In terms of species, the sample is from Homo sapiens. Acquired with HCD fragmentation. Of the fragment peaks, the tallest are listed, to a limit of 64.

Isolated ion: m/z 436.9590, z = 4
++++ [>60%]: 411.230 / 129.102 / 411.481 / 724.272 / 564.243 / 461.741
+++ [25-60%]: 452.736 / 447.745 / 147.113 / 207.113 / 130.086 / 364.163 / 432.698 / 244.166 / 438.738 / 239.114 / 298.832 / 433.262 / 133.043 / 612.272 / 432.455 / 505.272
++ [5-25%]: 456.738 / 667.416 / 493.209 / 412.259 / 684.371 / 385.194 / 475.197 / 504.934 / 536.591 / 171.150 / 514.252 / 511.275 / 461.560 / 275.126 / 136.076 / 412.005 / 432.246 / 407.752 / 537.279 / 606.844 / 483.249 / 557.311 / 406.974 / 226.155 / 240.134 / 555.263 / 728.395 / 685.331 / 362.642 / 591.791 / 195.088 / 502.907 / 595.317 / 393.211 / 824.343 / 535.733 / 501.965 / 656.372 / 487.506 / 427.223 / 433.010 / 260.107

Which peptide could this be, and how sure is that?
HTHGPRVHVC(cam)AEC(cam)GK, probability 99%

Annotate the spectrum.
129.102 = y1-H2O, 130.086 = y1-NH3, 133.043 = imm(C(cam)), 147.113 = y1, 239.114 = b2, 362.642 = y6++, 364.163 = y3, 393.211 = b7++, 432.455 = parent-H2O++++, 432.698 = parent-NH3++++, 452.736 = b8-H2O++, 461.741 = b8++, 475.197 = y4-H2O, 493.209 = y4, 502.907 = y13+++, 511.275 = b9++, 536.591 = y14+++, 564.243 = y5, 685.331 = y12++, 724.272 = y6

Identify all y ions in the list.
y1, y3, y4, y5, y6, y12, y13 and y14.

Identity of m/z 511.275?
It is b9++ at m/z 511.275: the first 9 residues (HTHGPRVHV), charge 2+.

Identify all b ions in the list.
b2, b7, b8 and b9.

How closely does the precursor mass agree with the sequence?
The calculated m/z comes out at 436.9584, for an error of +1.3 ppm.